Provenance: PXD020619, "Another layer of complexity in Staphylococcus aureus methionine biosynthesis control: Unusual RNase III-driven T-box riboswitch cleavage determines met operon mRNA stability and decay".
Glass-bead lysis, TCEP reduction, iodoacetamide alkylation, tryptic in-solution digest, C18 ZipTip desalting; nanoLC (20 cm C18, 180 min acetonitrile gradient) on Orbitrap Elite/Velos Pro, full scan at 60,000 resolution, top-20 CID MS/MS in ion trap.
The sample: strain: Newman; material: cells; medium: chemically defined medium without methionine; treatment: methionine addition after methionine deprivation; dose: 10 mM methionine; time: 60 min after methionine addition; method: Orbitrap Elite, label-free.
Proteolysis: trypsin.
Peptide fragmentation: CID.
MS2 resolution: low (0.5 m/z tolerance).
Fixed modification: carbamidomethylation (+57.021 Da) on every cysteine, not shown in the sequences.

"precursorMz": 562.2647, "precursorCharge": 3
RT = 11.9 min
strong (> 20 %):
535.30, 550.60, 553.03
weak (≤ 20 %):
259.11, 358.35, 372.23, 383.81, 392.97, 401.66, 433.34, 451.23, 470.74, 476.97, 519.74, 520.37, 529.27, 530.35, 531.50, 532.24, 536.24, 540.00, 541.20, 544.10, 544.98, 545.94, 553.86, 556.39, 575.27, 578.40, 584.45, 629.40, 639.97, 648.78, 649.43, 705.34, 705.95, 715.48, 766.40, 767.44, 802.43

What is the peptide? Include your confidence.
* QM[Oxidation]LEEHVSHTNSTR: high

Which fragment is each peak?
y6++	358.35
b3-NH3	372.23
y7++	401.66
b7-H2O++ or y11+++	433.34
y8++	451.23
b12+++ or y12+++	470.74
y9++ or y13+++	519.74
precursor-H2O+++	556.39
y5	578.40
y10++	584.45
b5-H2O	629.40
y11++	648.78
y12++ or b12++	705.34
y6	715.48
b6-H2O	766.40
y7	802.43